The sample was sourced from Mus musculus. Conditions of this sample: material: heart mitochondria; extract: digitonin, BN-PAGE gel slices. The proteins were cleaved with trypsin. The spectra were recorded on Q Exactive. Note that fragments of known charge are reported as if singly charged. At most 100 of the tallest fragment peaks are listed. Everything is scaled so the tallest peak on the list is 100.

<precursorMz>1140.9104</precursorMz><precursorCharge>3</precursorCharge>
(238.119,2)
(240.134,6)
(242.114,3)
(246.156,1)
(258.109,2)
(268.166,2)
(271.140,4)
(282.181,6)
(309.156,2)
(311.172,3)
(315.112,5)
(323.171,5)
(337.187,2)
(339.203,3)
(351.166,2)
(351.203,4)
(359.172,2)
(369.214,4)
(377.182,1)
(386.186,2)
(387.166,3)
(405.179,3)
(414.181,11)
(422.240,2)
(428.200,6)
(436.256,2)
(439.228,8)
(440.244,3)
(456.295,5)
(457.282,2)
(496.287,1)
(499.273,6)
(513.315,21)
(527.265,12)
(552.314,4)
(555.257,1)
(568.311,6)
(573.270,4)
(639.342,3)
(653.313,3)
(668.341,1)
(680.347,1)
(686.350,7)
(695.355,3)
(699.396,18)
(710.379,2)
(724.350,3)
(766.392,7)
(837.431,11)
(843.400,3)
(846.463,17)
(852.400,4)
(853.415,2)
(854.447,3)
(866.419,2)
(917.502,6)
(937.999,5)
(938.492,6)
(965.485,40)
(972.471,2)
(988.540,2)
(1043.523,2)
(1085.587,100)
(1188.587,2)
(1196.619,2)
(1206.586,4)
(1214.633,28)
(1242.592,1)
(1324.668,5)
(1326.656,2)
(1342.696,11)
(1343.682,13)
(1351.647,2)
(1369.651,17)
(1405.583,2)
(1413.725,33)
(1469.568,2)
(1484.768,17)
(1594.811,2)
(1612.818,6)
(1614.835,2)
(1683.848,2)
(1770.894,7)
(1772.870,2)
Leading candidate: LPGC[Carbamidomethyl]VPAAAQPGSYPALSAQAAQEPAAFWGPLAR
Estimated confidence: secure
Next best: n/a
From protein: Acetyl-coenzyme A synthetase 2-like, mitochondrial (Acss1, Q99NB1)
Peak annotations: y10 at 1085.587, b10 at 965.485, y13 at 1413.725, y11 at 1214.633, y5 at 513.315, y6 at 699.396, y14 at 1484.768, y7 at 846.463, b14 at 1369.651, b5 at 527.265, y12 at 1342.696, internal PGC[Carbamidomethyl]V at 414.181, b9 at 837.431, internal PAAAQ at 439.228, y17 at 1770.894, b8 at 766.392, internal PALSAQ at 568.311, y15 at 1612.818, internal PAL at 282.181, y8 at 917.502, b4 at 428.200, a5 at 499.273, internal PAA at 240.134, y4 at 456.295, y12-H2O at 1324.668, internal PGC[Carbamidomethyl] at 315.112, internal PGSYPA at 573.270, internal AAQ at 271.140, internal PALS at 369.214, b13 at 1206.586, b7 at 695.355, internal PGSY at 405.179, internal VPAA at 339.203, internal PGS at 242.114, internal PAAA at 311.172, internal QE at 258.109, b13-H2O at 1188.587, y15-H2O at 1594.811, b3 at 268.166, y9 at 988.540, y16 at 1683.848, y11-H2O at 1196.619, b14-H2O at 1351.647, y2 at 246.156, y5-NH3 at 496.287